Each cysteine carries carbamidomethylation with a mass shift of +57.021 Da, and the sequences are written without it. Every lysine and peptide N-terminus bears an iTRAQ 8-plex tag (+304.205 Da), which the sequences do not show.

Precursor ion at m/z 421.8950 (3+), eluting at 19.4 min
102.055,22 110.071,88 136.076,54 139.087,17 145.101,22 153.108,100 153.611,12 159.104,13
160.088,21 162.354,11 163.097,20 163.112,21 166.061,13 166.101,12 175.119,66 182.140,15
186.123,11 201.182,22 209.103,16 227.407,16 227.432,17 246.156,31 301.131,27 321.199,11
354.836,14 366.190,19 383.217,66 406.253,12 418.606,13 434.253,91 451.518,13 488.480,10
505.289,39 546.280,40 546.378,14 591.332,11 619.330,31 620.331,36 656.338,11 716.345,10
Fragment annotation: 175.119 y1+ +R, 246.156 y2+ +A, 383.217 y3+ +H, 546.280 y4+ +Y, 434.253 b1+ +E, 505.289 b2+ +A, 619.330 b3+ +N, 366.190 y3-NH3+, 591.332 a3+, 209.103 int HA, 301.131 int YH, 102.055 imm E, 110.071 imm H, 136.076 imm Y
Putative IDs: {"EANVYHAR": 0.99}
Calculated mass: 1262.6674 Da
Precursor error: -3.4 ppm
Bond coverage: 7 of 7
Protein match: Serine/threonine-protein kinase RIO1 (RIOK1, A0A8C2RI83)
Taxon: Capra hircus
Measured neutral mass: 1262.663 Da
Stretches of unproven order: none

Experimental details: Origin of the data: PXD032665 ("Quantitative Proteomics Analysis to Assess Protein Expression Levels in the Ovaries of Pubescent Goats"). The sample was taken from Capra hircus. Sample details: strain: Anhui white goat; material: ovary; itraq mix: prepubertal and pubertal ovaries. The proteins underwent trypsin digestion. The instrument was Q Exactive HF.